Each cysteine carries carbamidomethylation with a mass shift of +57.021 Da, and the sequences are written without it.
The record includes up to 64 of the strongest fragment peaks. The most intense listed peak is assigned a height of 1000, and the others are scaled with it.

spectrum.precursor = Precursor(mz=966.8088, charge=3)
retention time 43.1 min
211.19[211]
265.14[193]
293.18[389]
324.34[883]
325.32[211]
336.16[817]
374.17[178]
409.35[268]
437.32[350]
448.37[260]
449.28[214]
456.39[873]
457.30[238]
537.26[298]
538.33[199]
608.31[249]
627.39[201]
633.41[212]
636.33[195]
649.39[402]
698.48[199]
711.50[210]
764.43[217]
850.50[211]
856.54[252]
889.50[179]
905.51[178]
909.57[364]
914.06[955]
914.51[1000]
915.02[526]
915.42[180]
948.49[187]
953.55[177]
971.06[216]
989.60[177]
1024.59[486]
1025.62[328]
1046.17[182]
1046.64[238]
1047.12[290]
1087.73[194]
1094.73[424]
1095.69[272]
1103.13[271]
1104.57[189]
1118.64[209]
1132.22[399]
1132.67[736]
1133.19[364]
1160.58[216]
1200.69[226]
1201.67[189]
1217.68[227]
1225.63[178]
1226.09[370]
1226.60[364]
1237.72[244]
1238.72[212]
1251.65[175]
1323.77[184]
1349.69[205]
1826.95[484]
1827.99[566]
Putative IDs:
#1 DGYIMDIGQKPNSLDNIDGQYIGLMK (fairly confident)
Modified residues: none
Backbone bonds with an ion: 9 of 25
Source protein: MobA-like NTP transferase domain-containing protein (Nmar_0662, A9A3C9)
Position in protein: 148-173
Organism: Nitrosopumilus maritimus
Residues whose order the peaks leave open: D1-Y3, M5-I7, G8-Q9, P11-D15, N16-I17, G19-I22, G23-K26
Peak assignments: 336.16 b3; 1024.59 y9; 909.57 y8; 1025.62 y9 isotope; 448.37 y4; 1200.69 b11-H2O; 1160.58 y21^2+ or b21-H2O^2+; 1349.69 y12-NH3; 636.33 y17^3+; 1104.57 b10-NH3; 1201.67 b11-H2O isotope; 1046.17 y19^2+; 889.50 y16^2+; 1225.63 y22^2+; 953.55 y17^2+; 1251.65 y11

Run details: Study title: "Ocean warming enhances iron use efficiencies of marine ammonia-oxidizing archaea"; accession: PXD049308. Material from Nitrosopumilus maritimus SCM1 was analysed. Sample details: strain: SCM1; material: whole cells; medium: trace metal clean medium with 1 mM ammonia. For digestion, trypsin was used. Instrument | Orbitrap Fusion. The fragment scans are low resolution (about ±0.5 m/z).